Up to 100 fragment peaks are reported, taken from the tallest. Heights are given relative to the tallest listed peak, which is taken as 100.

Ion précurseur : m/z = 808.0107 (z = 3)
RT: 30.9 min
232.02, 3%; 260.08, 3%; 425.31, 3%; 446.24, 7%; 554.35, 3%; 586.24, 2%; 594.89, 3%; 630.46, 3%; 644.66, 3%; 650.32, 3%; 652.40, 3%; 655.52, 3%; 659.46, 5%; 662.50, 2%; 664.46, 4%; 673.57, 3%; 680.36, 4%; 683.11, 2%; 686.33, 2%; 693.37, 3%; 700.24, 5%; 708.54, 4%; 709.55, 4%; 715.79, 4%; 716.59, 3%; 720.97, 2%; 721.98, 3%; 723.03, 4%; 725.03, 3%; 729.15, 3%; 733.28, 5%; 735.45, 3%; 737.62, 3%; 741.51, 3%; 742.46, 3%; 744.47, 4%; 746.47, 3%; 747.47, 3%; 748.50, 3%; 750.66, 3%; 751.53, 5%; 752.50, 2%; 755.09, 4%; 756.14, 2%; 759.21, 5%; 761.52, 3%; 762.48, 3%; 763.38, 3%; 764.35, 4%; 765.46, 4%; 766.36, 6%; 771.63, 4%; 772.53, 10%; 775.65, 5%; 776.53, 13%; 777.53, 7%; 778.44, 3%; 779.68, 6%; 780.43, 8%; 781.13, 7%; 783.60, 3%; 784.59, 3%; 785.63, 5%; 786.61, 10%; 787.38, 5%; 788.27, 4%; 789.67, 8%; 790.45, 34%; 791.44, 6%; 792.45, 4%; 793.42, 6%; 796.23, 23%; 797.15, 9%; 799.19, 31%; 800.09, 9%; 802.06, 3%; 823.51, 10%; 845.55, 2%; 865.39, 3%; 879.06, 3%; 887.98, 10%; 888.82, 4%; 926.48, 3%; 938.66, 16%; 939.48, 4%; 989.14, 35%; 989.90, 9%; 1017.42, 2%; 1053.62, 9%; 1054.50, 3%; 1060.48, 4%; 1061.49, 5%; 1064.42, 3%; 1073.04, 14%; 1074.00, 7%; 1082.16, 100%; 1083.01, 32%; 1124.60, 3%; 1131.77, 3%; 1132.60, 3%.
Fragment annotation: 425.31 -> y(3), 554.35 -> y(4), 796.23 -> y(6), 823.51 -> y(13)++, 887.98 -> y(14)++, 938.66 -> y(15)++, 989.14 -> y(16)++, 1053.62 -> y(17)++, 1082.16 -> y(18)++, 260.08 -> b(2), 446.24 -> b(4), 1073.04 -> y(18)-H2O++, 797.15 -> y(6) isotope
Proposed peptide: C[+57.0215]VGETTESTQC[+57.0215]EDEELEHLR (confidence 99%)
Mods: carbamidomethylation on C1 and carbamidomethylation on C11; Monoisotopic mass: 2421.0060 Da; Intensity explained: 35%; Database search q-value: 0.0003; Observed mass: 2421.010 Da; Termini: one end was not made by the enzyme

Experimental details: Sample conditions: run type: standard; material: synthetic tryptic peptide pool. Spectra were recorded on Orbitrap Fusion ETD using CID fragmentation. MS2 resolution: low (0.5 m/z tolerance). Sample: chemically synthesised peptides.